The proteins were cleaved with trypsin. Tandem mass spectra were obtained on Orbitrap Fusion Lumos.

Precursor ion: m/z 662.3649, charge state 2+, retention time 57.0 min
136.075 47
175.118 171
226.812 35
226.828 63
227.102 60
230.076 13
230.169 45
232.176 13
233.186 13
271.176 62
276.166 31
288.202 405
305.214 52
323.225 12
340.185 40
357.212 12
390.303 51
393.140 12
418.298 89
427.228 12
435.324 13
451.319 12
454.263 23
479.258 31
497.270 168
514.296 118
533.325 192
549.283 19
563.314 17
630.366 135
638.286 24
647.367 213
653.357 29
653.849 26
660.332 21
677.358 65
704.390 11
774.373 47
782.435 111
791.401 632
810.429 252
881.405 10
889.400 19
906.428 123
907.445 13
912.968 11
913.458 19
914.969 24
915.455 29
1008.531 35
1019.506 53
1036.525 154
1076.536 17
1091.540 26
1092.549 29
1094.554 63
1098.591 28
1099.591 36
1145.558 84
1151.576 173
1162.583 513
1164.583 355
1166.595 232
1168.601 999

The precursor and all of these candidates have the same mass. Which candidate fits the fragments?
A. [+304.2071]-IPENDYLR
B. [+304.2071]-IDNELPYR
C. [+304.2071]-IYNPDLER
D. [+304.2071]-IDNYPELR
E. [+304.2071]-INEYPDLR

Answer D: [+304.2071]-IDNYPELR.

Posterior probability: 0.99
Peaks accounted for:
y1 175.118
y2 288.202
y4 514.296
y5 677.358
y6 791.401
y7 906.428
b1 418.298
b2 533.325
b3 647.367
b4 810.429
b6 1036.525
y2-NH3 271.176
y4-NH3 497.270
y5-NH3 660.332
y6-NH3 774.373
y7-NH3 889.400
b6-NH3 1019.506
a1 390.303
a4 782.435
a6 1008.531
p-H2O++ 653.357
p-NH3++ 653.849
int(PE) 227.102
int(DN) 230.076
int(PEL) 340.185
int(DNY) 393.140
imm Y 136.075
whole tag 305.214